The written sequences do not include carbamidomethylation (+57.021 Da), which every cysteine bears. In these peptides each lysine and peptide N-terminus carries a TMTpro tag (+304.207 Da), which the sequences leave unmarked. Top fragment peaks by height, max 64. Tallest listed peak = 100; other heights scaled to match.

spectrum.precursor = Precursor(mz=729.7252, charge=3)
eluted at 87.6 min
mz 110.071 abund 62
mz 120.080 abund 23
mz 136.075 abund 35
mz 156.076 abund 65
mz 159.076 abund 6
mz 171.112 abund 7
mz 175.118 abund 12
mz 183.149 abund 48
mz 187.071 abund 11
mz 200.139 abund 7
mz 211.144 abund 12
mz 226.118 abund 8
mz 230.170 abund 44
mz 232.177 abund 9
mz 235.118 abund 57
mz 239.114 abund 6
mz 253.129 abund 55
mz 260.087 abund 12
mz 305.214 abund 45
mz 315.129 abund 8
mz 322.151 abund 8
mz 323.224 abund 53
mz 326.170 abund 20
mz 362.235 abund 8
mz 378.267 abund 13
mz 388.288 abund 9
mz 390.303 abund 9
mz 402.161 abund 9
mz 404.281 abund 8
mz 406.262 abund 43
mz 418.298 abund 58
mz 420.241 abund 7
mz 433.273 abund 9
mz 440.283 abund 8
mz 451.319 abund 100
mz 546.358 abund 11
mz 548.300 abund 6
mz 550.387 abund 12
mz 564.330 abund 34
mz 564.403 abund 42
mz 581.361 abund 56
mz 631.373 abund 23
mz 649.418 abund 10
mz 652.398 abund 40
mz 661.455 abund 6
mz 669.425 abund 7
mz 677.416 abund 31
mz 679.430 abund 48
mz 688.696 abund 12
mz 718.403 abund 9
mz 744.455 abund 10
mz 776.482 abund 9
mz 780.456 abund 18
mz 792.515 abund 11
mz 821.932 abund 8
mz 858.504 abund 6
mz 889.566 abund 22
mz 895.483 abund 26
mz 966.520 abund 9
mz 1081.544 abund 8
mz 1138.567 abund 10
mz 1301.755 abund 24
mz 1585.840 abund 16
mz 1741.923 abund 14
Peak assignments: 136.075 immonium Y, 305.214 whole tag, 315.129 int AQD, 326.170 int PID, 390.303 a1, 418.298 b1, 451.319 y1, 564.403 y2, 581.361 b2, 652.398 b3, 679.430 y3, 780.456 b4, 792.515 y4, 889.566 y5, 895.483 b5, 966.520 b6, 1081.544 b7, 1138.567 b8
Peptide candidates:
1. LYAQDADGCPIDIK: 99%
Modified residues: only the fixed ones
Calculated monoisotopic mass: 2186.1539 Da
Mass error: -0.0 ppm
Backbone bonds with an ion: 13 of 13
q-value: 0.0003
Source protein: Filamin-C (Flnc, Q8VHX6)
Protein's organism: Mus musculus
Observed mass: 2186.154 Da
Order not shown by the fragments: none

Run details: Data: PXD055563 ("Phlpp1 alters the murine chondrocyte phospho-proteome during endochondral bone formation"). Organism: Mus musculus. The sample: material: chondrocytes; extract: total protein (unenriched); fraction: 02. The peptides result from digestion with trypsin. Instrument used: Orbitrap Fusion Lumos.